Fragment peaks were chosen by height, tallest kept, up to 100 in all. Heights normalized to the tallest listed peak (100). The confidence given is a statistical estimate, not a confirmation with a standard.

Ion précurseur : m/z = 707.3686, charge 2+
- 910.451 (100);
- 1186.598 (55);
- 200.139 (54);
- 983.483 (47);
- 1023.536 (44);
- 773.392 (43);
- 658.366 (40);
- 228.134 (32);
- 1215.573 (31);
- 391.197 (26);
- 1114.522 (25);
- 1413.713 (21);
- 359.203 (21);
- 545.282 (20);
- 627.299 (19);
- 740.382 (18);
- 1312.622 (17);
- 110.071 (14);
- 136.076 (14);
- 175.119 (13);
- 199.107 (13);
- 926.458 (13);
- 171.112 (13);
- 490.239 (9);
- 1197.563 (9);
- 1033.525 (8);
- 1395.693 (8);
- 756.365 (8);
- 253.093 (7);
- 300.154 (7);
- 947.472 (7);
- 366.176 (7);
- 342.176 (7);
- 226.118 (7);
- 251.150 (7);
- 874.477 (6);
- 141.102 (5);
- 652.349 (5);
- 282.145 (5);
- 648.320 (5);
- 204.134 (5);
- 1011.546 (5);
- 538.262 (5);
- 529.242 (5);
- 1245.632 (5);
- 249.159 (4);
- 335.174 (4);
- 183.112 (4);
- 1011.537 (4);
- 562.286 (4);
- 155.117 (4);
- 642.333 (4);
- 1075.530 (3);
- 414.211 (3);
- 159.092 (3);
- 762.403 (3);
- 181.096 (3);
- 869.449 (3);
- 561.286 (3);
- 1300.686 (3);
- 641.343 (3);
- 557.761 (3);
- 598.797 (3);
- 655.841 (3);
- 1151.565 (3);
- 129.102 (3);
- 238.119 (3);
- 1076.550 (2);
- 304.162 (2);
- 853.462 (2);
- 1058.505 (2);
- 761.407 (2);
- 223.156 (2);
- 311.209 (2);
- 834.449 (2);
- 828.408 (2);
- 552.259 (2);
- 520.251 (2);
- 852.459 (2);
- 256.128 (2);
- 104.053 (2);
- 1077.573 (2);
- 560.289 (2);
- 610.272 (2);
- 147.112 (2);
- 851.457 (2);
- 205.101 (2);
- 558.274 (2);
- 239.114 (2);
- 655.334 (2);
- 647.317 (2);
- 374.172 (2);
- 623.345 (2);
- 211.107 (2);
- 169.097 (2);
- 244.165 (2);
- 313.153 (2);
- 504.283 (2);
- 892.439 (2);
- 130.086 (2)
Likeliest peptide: NIYLHDIWPSR (firm, 99%)
PTMs: none
Error: +1.8 ppm
Explained intensity: 55%
Backbone bonds with an ion: 8 of 10
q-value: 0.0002
Observed mass: 1412.723 Da
Residues the ladder does not order: N1-I2, P9-S10
Interpreted peaks: 175.119 = y1, 359.203 = y3, 545.282 = y4, 658.366 = y5, 773.392 = y6, 910.451 = y7, 1023.536 = y8, 1186.598 = y9, 228.134 = b2, 391.197 = b3, 504.283 = b4, 641.343 = b5, 756.365 = b6, 869.449 = b7, 342.176 = y3-NH3, 892.439 = y7-H2O, 211.107 = b2-NH3, 374.172 = b3-NH3, 200.139 = a2, 223.156 = int. LH-CO, 251.150 = int. LH, 253.093 = int. HD, 366.176 = int. LHD, 414.211 = int. YLH, 529.242 = int. YLHD, 552.259 = int. HDIW, 110.071 = imm. H, 136.076 = imm. Y, 159.092 = imm. W
Probable co-eluting peptide: TPTMGWLHWER (2+), giving 199.107 = b2, 300.154 = b3, 304.162 = y2, 490.239 = y3, 627.299 = y4, 740.382 = y5, 926.458 = y6, 983.483 = y7, 1114.522 = y8, 1215.573 = y9, 1312.622 = y10

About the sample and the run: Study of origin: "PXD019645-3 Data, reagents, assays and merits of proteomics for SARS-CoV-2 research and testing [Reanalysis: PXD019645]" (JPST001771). The study provides deep proteomes of cell line models used in SARS-CoV-2 research (Calu-3, Caco-2, ACE2-transfected A549, Vero E6) and follows proteome changes upon SARS-CoV-2 infection of Vero E6 cells. It also builds spectral libraries for DIA and PRM assays of viral proteins. Recorded for this sample: material: cells. Peptides were produced with trypsin as the protease. Tandem mass spectra were obtained on Orbitrap Fusion Lumos.